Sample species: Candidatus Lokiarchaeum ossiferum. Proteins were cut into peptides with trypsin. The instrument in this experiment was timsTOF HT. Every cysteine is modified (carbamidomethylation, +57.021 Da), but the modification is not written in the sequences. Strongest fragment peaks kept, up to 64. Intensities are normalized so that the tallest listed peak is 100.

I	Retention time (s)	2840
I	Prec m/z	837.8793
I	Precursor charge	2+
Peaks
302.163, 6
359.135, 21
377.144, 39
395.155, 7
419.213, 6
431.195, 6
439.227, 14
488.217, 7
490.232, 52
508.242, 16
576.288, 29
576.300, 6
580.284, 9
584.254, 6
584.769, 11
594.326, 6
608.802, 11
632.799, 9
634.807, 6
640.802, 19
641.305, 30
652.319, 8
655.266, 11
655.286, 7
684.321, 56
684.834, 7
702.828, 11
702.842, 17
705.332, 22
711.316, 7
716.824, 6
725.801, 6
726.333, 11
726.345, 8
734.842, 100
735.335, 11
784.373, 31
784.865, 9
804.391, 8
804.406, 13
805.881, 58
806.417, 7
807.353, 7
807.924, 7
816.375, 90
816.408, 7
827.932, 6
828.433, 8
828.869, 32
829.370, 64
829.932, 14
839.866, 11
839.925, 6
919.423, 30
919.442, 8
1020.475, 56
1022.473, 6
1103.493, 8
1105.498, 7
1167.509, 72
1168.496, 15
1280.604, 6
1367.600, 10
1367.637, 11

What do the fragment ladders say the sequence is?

Precursor record: m/z 837.8793 | charge 2+ | neutral mass 1673.744 Da.

The y series goes from the C-terminus, and its starting value is water plus a proton (19.018):
y(n) 439.227: +420.209 = a stretch of undetermined residues
y(n) 576.288: +137.061 = H
y(n) 705.332: +129.044 = E
y(n) 804.406: +99.074 = V
y(n) 919.423: +115.017 = D
y(n) 1020.475: +101.052 = T
y(n) 1167.509: +147.034 = M(+15.99)
y(n) 1280.604: +113.095 = L/I
y(n) 1367.637: +87.033 = S
Last y ion to whole peptide (MH+): 307.11 = maybe C(+57.02) + F; order not shown

For the b series, read from the N-terminus and start from a proton (1.007):
b(n) 395.155: +394.148 = a stretch of undetermined residues
b(n) 508.242: +113.087 = L/I
b(n) 655.266: +147.024 = M(+15.99)

Sequence with mass gaps: [gap 307.11]SLM[+15.9949]TDVEH[gap 420.209]. L = Leu or Ile.

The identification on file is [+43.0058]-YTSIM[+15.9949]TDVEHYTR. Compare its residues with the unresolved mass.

The gap of 307.11 is [+43.0058]-YT, calculated 307.117.
The gap of 420.209 is YTR, calculated 420.212.
The whole peptide comes to 1673.736 Da, against 1673.744 measured.

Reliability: 0.90
Peak labels:
ion	m/z
y3	439.227
y4	576.288
y5	705.332
y6	804.406
y7	919.423
y8	1020.475
y9	1167.509
y9²⁺	584.254
y10	1280.604
y10²⁺	640.802
y11	1367.637
y11²⁺	684.321
y12²⁺	734.842
b3	395.155
b4	508.242
b5	655.266
y10-CH4SO²⁺	608.802
y11-CH4SO²⁺	652.319
y12-CH4SO²⁺	702.842
y12-NH3²⁺	726.333
b3-H2O	377.144
b4-H2O	490.232
b7-CH4SO	807.353
precursor-CH4SO²⁺	805.881
precursor-H2O²⁺	828.869
precursor-NH3²⁺	829.370